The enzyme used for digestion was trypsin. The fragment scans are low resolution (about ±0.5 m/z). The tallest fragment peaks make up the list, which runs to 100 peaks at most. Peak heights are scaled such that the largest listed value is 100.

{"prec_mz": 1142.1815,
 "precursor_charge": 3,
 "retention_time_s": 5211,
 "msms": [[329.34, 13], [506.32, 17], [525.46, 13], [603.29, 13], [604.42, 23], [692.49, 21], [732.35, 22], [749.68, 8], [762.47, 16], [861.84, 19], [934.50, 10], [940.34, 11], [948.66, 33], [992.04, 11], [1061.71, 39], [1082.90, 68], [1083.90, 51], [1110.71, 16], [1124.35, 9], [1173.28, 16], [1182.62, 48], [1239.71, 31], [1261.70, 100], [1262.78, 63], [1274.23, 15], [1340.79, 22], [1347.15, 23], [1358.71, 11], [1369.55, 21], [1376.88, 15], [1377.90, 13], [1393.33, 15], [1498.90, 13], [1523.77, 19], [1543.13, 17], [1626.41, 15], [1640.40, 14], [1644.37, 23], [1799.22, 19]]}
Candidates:
1) HGESLWNQENRFC[Carbamidomethyl]GWFDAELSEKGAEEAK | high
Mods: carbamidomethylation on C13 | Molecular formula: C149H214N42O50S | Matched intensity: 60% | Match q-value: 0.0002 | Residues the ladder does not order: G2-F12, C13-W15, A18-E19, S21-E22, G24-K29
Interpreted peaks: y6 = 604.42; y7 +K = 732.35; y9 +SE = 948.66; y10 +L = 1061.71; y12 +AE = 1261.70; y13 +D = 1376.88; y14 +F = 1523.77; y14^2+ = 762.47; y28^2+ = 1644.37; b12 = 1498.90; b17^2+ = 1082.90; b19^2+ +AE = 1182.62; b22^2+ +LSE = 1347.15; y3-H2O = 329.34; b5-H2O = 506.32; b8-H2O = 934.50; y12 13C = 1262.78; y13 13C = 1377.90